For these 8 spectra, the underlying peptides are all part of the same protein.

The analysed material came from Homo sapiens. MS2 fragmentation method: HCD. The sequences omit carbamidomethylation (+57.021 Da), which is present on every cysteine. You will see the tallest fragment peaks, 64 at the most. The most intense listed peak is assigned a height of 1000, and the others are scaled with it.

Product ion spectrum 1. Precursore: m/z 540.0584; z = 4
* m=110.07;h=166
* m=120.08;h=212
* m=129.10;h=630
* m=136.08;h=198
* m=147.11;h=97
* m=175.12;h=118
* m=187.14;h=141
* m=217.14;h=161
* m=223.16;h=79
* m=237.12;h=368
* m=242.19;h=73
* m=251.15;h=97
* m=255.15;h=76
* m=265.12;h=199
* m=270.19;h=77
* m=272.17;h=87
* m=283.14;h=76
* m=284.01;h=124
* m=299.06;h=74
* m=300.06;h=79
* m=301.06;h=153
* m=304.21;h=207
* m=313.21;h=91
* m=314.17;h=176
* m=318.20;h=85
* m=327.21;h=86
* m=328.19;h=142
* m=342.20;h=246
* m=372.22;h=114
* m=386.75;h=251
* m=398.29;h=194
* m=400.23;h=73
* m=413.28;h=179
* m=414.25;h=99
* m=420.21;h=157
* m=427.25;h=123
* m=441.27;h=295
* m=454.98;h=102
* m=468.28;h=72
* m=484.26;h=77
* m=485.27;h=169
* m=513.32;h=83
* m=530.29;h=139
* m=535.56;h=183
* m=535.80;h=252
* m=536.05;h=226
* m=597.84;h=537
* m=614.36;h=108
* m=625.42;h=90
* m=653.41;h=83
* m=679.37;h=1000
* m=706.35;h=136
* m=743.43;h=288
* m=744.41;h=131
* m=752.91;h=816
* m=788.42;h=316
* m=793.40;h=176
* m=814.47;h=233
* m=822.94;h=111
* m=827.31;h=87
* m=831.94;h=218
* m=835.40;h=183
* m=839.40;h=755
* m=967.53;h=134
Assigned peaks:
120.08  immonium F
136.08  immonium Y
175.12  y1+
242.19  int. IK
255.15  y2-NH3+
270.19  b2+
272.17  y2+
318.20  b6-H2O++
327.21  b6++
398.29  b3+
400.23  y3+
513.32  y4+
535.56  prec-H2O++++
535.80  prec-NH3++++
536.05  prec-NH3++++ iso1
597.84  y10++
614.36  y5+
653.41  b6+
679.37  y11++
752.91  y12++
788.42  y13++
822.94  y14-H2O++
831.94  y14++
967.53  y8+
ID: RIKPSAFYARPQQTIQPR
Match confidence: confident, 99%
Next best: nothing close

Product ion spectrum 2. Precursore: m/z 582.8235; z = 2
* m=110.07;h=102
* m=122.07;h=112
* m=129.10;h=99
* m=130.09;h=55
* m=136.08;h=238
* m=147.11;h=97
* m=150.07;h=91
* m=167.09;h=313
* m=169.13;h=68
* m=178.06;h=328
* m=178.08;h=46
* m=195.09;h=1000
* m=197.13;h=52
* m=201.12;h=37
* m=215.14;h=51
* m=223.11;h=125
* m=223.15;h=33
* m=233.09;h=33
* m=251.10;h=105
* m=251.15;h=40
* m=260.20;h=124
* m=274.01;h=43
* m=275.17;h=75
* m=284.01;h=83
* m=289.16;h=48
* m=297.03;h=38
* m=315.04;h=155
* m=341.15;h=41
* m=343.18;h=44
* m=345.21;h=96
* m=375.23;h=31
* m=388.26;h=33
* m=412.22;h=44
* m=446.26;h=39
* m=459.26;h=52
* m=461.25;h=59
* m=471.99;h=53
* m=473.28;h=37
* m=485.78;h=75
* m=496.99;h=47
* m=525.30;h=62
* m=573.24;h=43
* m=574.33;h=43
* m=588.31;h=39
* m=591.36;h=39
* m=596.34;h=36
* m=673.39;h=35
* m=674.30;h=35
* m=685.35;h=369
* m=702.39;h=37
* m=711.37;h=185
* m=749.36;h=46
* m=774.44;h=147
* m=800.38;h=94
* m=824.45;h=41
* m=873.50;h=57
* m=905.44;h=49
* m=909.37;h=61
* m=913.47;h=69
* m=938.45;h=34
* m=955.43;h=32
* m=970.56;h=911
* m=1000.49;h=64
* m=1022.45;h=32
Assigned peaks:
110.07  immonium H
129.10  y1-H2O+
130.09  y1-NH3+
147.11  y1+
167.09  a2+
169.13  int. PV-CO
195.09  b2+
197.13  int. PV
201.12  int. VT
260.20  y2+
375.23  y3+
412.22  int. PVTN
446.26  y4+
485.78  y9++
525.30  int. PVTNL
596.34  int. PVTNLA
673.39  y6+
774.44  y7+
873.50  y8+
905.44  b9+
970.56  y9+
ID: GHPVTNLADLK
Match confidence: confident, 99%
Next best: nothing close

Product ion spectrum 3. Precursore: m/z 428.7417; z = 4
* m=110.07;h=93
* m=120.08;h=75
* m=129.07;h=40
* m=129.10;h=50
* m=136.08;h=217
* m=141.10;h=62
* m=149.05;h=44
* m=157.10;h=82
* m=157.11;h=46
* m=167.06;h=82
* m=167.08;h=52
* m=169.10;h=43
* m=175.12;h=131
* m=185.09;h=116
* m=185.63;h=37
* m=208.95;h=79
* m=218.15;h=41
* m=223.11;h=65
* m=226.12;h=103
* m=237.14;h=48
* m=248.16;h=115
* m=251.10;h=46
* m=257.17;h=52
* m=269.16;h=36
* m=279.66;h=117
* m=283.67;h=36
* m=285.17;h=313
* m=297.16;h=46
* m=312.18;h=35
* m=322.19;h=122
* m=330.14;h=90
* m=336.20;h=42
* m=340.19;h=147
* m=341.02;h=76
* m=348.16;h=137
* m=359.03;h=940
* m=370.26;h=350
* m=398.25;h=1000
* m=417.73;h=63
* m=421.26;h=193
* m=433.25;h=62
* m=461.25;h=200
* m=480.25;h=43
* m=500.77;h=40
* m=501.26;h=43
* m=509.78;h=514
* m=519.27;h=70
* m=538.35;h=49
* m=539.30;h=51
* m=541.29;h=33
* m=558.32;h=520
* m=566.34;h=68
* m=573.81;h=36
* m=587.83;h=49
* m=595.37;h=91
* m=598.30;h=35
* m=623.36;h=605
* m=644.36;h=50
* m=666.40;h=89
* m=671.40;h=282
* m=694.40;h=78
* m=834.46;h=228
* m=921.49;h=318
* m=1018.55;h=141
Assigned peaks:
110.07  immonium H
120.08  immonium F
129.07  int. AG
136.08  immonium Y
141.10  int. PA-CO
157.10  int. PS-CO
157.11  y1-H2O+
167.08  int. PS-H2O
169.10  int. PA
175.12  y1+
185.09  int. PS
223.11  int. SY-CO
226.12  int. PAG
237.14  int. HV
248.16  b4++
251.10  int. SY
257.17  a2+
279.66  y4++
283.67  b5++
285.17  b2+
297.16  int. PAGA
312.18  b6++
322.19  y2+
330.14  int. PSY-H2O
336.20  y5++
340.19  y8+++
348.16  int. PSY
370.26  a3+
398.25  b3+
417.73  y6++
421.26  y3+
461.25  y7++
500.77  y8-H2O++
509.78  y8++
538.35  a5+
541.29  y4-NH3+
558.32  y4+
566.34  b5+
573.81  y10++
595.37  a6+
598.30  int. PSYIH
623.36  b6+
666.40  a7+
671.40  y5+
694.40  b7+
834.46  y6+
921.49  y7+
1018.55  y8+
ID: RQLPAGAPSYIHVFR
Match confidence: confident, 99%
Next best: nothing close

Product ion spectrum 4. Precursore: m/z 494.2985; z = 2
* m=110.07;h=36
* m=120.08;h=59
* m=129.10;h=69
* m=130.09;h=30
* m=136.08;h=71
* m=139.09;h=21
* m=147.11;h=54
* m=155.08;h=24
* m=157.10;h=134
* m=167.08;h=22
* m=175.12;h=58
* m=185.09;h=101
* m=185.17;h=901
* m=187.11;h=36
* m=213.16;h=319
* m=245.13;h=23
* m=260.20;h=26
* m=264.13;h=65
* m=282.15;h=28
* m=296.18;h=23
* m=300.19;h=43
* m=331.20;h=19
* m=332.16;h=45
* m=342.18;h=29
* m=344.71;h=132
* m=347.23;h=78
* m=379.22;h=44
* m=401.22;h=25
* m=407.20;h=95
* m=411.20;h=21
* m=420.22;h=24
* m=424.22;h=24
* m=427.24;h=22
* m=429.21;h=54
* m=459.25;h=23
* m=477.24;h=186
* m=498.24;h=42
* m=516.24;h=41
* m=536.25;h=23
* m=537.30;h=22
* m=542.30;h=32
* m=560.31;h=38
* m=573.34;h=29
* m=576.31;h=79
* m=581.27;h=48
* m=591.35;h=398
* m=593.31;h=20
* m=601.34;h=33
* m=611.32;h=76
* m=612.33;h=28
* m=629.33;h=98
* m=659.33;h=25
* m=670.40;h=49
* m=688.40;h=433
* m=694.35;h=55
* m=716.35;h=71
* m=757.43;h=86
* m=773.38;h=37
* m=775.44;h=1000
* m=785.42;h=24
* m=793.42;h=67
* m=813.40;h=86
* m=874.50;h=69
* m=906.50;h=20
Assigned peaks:
120.08  immonium F
129.10  y1-H2O+
130.09  y1-NH3+
147.11  y1+
157.10  int. SP-CO
167.08  int. SP-H2O
185.09  int. SP
185.17  a2+
187.11  int. VS
213.16  b2+
245.13  int. PF
260.20  y2+
264.13  int. SPP-H2O
282.15  int. SPP
296.18  y5++
300.19  b3+
332.16  int. PFS
342.18  int. PPF
344.71  y6++
347.23  y3+
379.22  y7-H2O++
429.21  int. SPPF
542.30  int. PPFSL
573.34  y5-H2O+
591.35  y5+
670.40  y6-H2O+
688.40  y6+
757.43  y7-H2O+
775.44  y7+
874.50  y8+
ID: LVSPPFSLK
Match confidence: confident, 99%
Next best: nothing close

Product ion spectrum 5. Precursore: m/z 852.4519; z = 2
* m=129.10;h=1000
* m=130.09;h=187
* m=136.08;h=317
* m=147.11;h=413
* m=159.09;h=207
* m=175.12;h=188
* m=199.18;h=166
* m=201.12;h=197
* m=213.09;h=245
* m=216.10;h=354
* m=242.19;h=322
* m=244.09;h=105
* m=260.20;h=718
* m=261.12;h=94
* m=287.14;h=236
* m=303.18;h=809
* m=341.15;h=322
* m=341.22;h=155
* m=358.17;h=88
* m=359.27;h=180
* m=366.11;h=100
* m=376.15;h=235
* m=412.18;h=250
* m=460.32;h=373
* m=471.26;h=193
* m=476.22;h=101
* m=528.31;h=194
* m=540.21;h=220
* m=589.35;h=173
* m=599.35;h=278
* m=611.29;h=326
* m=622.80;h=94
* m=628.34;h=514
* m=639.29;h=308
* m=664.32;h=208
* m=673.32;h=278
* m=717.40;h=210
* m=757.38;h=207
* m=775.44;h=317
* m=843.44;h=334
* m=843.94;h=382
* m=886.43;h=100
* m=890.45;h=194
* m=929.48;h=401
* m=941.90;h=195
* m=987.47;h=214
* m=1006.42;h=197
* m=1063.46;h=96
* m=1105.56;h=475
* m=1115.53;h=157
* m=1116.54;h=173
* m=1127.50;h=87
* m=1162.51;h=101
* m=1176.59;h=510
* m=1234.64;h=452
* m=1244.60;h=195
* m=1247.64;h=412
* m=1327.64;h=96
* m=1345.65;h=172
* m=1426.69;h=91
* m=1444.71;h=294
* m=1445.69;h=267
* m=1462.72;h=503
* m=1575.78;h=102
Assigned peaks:
129.10  y1-H2O+
130.09  y1-NH3+
147.11  y1+
159.09  immonium W
201.12  int. LS
216.10  int. SQ
242.19  b2+
244.09  int. QD
260.20  y2+
287.14  int. SQA
358.17  int. SQAA
359.27  y3+
460.32  y4+
528.31  b5+
589.35  y5+
599.35  b6+
622.80  b11++
664.32  b12-H2O++
673.32  b12++
775.44  y6+
843.44  prec-H2O++
843.94  prec-NH3++
890.45  y7+
929.48  b9+
1105.56  y9+
1115.53  b10+
1116.54  b10+ iso1
1176.59  y10+
1244.60  b11+
1247.64  y11+
1327.64  b12-H2O+
1345.65  b12+
1426.69  b13-H2O+
1444.71  b13+
1445.69  y13-NH3+
1462.72  y13+
1575.78  y14+
ID: KLSQAASQDWETVLK
Match confidence: confident, 99%
Next best: nothing close

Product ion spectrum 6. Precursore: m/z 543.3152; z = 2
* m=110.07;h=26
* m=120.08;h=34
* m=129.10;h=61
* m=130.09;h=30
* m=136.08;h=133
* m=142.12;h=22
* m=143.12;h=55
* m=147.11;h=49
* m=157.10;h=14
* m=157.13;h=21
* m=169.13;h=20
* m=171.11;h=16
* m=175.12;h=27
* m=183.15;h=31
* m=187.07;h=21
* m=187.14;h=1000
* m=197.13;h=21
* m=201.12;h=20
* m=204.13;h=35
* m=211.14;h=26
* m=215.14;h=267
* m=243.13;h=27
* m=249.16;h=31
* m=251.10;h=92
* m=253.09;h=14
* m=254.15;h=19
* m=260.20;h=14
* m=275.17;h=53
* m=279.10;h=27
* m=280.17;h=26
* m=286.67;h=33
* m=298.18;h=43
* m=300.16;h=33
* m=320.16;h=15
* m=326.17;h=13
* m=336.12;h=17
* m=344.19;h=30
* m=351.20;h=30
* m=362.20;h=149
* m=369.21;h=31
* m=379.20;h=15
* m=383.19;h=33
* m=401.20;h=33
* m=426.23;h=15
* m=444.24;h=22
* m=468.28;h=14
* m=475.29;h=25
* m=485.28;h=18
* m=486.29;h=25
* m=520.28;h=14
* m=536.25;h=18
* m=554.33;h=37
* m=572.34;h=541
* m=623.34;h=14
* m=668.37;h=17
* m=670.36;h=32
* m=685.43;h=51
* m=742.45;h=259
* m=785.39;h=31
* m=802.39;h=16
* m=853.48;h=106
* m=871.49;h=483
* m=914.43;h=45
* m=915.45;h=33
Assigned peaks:
129.10  y1-H2O+
130.09  y1-NH3+
143.12  int. GL-CO
147.11  y1+
171.11  int. GL
183.15  int. LP-CO
187.07  int. EG
187.14  a2+
197.13  b2-H2O+
201.12  int. LS
204.13  y2+
211.14  int. LP
215.14  b2+
243.13  int. LE
275.17  y3+
280.17  int. PLS-H2O
286.67  y6++
298.18  int. PLS
300.16  int. LEG
326.17  b3-H2O+
344.19  b3+
362.20  y4+
369.21  int. PLSA
383.19  b4-H2O+
401.20  b4+
426.23  int. PLSAG
475.29  y5+
554.33  y6-H2O+
572.34  y6+
685.43  y7+
742.45  y8+
853.48  y9-H2O+
871.49  y9+
ID: TLEGLPLSAGK
Match confidence: confident, 99%
Next best: nothing close

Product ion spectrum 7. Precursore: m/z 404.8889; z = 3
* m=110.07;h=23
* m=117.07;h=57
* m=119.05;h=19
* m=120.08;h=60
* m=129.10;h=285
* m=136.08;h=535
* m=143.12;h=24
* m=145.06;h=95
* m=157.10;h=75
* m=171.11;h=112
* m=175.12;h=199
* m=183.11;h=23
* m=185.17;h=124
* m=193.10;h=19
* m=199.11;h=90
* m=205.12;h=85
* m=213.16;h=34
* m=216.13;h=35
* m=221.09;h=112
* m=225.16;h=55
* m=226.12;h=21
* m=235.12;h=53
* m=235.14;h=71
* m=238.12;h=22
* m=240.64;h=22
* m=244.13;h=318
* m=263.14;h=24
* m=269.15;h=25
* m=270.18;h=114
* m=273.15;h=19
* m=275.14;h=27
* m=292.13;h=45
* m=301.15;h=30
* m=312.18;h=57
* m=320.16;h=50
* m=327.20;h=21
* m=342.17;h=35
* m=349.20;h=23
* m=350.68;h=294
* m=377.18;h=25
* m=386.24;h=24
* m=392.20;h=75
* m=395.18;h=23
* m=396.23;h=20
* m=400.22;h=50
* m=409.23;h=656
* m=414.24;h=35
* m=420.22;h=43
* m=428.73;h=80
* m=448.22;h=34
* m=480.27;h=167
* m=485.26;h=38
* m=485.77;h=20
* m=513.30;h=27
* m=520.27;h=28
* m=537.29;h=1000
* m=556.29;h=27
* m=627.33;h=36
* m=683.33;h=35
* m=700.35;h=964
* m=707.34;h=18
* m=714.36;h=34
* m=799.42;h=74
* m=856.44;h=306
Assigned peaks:
110.07  immonium H
117.07  a2+
129.10  int. GV-CO
136.08  immonium Y
143.12  int. IG-CO
145.06  b2+
157.10  int. GV
171.11  int. IG
175.12  y1+
185.17  int. VI-CO
193.10  int. YG-CO
205.12  y3++
213.16  int. VI
216.13  a3+
221.09  int. YG
226.12  b3-H2O+
235.12  int. PH
235.14  int. VY-CO
240.64  y4++
244.13  b3+
263.14  int. VY
269.15  y5++
270.18  int. GVI
292.13  int. YGA
312.18  y2+
320.16  int. GVY
327.20  int. GVIG
342.17  y6-NH3++
350.68  y6++
377.18  int. GVYG
386.24  a5+
392.20  y3-NH3+
396.23  b5-H2O+
400.22  y7++
409.23  y3+
414.24  b5+
428.73  y8++
480.27  y4+
513.30  b6+
520.27  y5-NH3+
537.29  y5+
683.33  y6-NH3+
700.35  y6+
799.42  y7+
856.44  y8+
ID: SGVIGVYGAPHR
Match confidence: confident, 99%
Next best: nothing close

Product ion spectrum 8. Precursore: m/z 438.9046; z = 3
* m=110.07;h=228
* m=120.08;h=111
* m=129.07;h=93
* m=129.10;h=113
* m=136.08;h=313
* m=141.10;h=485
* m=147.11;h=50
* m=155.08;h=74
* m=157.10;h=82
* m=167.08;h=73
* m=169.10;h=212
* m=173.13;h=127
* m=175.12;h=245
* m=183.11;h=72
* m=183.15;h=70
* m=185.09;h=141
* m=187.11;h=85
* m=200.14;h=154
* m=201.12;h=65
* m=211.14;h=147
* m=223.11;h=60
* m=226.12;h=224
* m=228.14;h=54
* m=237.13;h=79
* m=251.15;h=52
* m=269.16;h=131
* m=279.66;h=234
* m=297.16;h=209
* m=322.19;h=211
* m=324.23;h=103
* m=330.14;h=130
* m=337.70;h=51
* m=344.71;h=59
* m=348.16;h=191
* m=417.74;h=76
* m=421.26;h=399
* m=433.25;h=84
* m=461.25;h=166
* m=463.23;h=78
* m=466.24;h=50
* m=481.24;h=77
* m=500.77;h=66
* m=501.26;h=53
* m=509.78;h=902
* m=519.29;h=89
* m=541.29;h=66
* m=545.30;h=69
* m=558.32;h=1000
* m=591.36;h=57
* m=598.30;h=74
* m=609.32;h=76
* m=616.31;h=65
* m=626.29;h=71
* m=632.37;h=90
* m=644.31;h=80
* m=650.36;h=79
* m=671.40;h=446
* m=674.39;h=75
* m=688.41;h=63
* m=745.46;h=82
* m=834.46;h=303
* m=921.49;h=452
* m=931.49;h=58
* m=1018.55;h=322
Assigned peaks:
110.07  immonium H
120.08  immonium F
129.07  int. AG
136.08  immonium Y
141.10  a2+
157.10  int. PS-CO
167.08  int. PS-H2O
169.10  b2+
175.12  y1+
185.09  int. PS
226.12  b3+
237.13  int. HV
251.15  int. IH
269.16  a4+
279.66  y4++
297.16  b4+
322.19  y2+
330.14  int. PSY-H2O
348.16  int. PSY
417.74  y6++
421.26  y3+
461.25  y7++
463.23  b6-H2O+
481.24  b6+
500.77  y8-H2O++
501.26  y8-NH3++
509.78  y8++
541.29  y4-NH3+
545.30  y9++
558.32  y4+
598.30  int. PSYIH
609.32  y11++
616.31  a7+
626.29  b7-H2O+
644.31  b7+
671.40  y5+
834.46  y6+
921.49  y7+
1018.55  y8+
ID: PAGAPSYIHVFR
Match confidence: confident, 99%
Next best: nothing close

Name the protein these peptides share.
Doublecortin domain-containing protein 2B (DCDC2B, A2VCK2).

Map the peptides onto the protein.
GHPVTNLADLK (62-72), RQLPAGAPSYIHVFR (121-135), PAGAPSYIHVFR (124-135), LVSPPFSLK (139-147), KLSQAASQDWETVLK (147-161), TLEGLPLSAGK (179-189), RIKPSAFYARPQQTIQPR (256-273), SGVIGVYGAPHR (283-294).

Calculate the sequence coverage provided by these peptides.
The covered part amounts to 90 of 349 residues (26%).